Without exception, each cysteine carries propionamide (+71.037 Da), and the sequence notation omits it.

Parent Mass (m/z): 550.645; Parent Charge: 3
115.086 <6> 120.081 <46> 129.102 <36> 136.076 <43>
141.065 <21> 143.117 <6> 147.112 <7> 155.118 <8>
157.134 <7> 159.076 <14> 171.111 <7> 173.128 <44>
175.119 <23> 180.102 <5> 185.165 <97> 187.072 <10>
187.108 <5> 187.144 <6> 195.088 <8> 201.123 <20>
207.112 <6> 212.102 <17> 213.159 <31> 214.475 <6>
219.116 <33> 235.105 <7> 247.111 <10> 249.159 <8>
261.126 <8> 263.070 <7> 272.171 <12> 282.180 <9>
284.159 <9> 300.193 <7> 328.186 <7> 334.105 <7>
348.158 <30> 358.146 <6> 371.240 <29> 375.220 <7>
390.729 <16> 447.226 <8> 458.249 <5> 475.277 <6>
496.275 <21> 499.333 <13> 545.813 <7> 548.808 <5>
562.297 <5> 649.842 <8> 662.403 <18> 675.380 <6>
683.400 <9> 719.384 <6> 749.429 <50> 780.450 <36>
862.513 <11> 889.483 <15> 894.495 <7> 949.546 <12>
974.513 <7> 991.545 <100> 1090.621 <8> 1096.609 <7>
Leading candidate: LVSLM[Oxidation]VPNPPKWPR, 99%
Modified residues: oxidation on M5 | Calculated mass: 1648.9123 Da | Matched intensity: 41% | Residues whose order the peaks leave open: L1-V2, L4-M5, P10-K11
Fragment assignments:
115.086 <6> [?] 120.081 <46> [?] 129.102 <36> [?] 136.076 <43> [?]
141.065 <21> [?] 143.117 <6> [?] 147.112 <7> [?] 155.118 <8> [?]
157.134 <7> [?] 159.076 <14> [?] 171.111 <7> [?] 173.128 <44> [?]
175.119 <23> [y1] 180.102 <5> [?] 185.165 <97> [a2] 187.072 <10> [?]
187.108 <5> [?] 187.144 <6> [?] 195.088 <8> [?] 201.123 <20> [?]
207.112 <6> [?] 212.102 <17> [?] 213.159 <31> [b2] 214.475 <6> [?]
219.116 <33> [?] 235.105 <7> [?] 247.111 <10> [?] 249.159 <8> [?]
261.126 <8> [?] 263.070 <7> [?] 272.171 <12> [y2] 282.180 <9> [b3-H2O]
284.159 <9> [?] 300.193 <7> [b3] 328.186 <7> [?] 334.105 <7> [?]
348.158 <30> [int. SLM[Oxidation]] 358.146 <6> [?] 371.240 <29> [?] 375.220 <7> [?]
390.729 <16> [y6(2+)] 447.226 <8> [int. VSLM[Oxidation]] 458.249 <5> [y3] 475.277 <6> [?]
496.275 <21> [y8(2+)] 499.333 <13> [?] 545.813 <7> [y9(2+)] 548.808 <5> [?]
562.297 <5> [?] 649.842 <8> [?] 662.403 <18> [?] 675.380 <6> [?]
683.400 <9> [y5] 719.384 <6> [y12(2+)] 749.429 <50> [?] 780.450 <36> [y6]
862.513 <11> [?] 889.483 <15> [?] 894.495 <7> [y7] 949.546 <12> [?]
974.513 <7> [y8-NH3] 991.545 <100> [y8] 1090.621 <8> [y9] 1096.609 <7> [?]

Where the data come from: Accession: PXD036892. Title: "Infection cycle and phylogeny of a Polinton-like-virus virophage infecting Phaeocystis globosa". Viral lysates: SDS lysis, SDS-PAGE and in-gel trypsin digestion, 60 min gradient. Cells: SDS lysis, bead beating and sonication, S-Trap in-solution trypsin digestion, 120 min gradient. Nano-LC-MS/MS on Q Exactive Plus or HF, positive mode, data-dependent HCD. Experimental condition: method: Q Exactive HF. Digested with trypsin. Fragmentation = HCD.